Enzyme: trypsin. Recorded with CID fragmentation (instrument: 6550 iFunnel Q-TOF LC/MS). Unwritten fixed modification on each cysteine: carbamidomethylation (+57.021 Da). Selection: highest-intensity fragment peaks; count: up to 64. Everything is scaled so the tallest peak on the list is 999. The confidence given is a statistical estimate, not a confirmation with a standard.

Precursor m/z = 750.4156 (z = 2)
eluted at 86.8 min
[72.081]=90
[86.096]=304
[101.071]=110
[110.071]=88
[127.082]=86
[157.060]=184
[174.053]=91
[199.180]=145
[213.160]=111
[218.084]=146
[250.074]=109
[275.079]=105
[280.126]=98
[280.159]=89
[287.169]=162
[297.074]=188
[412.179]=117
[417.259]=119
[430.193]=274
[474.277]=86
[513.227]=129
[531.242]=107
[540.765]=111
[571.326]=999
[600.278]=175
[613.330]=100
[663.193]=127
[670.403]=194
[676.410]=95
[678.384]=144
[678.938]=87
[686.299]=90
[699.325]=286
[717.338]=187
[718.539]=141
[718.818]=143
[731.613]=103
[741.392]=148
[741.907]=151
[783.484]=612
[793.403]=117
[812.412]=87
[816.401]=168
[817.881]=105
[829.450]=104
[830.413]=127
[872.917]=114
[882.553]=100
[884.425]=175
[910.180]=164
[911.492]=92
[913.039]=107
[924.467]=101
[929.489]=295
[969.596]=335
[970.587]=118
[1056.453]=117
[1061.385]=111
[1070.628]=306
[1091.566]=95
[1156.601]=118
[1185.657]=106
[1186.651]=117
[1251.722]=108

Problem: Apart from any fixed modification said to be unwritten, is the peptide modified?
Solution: None.

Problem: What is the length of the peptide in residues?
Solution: 14 residues.

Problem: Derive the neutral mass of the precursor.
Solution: 1498.817 Da, from (m/z − 1.00728) × 2.

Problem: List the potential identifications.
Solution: SGGLDTSVIVPWLR
Match confidence: 99%

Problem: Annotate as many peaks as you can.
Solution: y3 at 474.277 | y4 at 571.326 | y5 at 670.403 | y6 at 783.484 | y7 at 882.553 | y8 at 969.596 | y9 at 1070.628 | y10 at 1185.657 | y12^2 at 678.384 | b5 at 430.193 | b6 at 531.242 | b8 at 717.338 | b9 at 830.413 | b10 at 929.489 | b5-H2O at 412.179 | b6-H2O at 513.227 | b8-H2O at 699.325 | b9-H2O at 812.412 | b10-H2O at 911.492 | prec-NH3^2 at 741.907 | VI internal at 213.160 | immonium V at 72.081 | immonium L/I at 86.096 | y10 isotope at 1186.651

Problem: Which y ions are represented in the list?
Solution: y3, y4, y5, y6, y7, y8, y9, y10 and y12.

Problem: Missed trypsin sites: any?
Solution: The peptide contains none.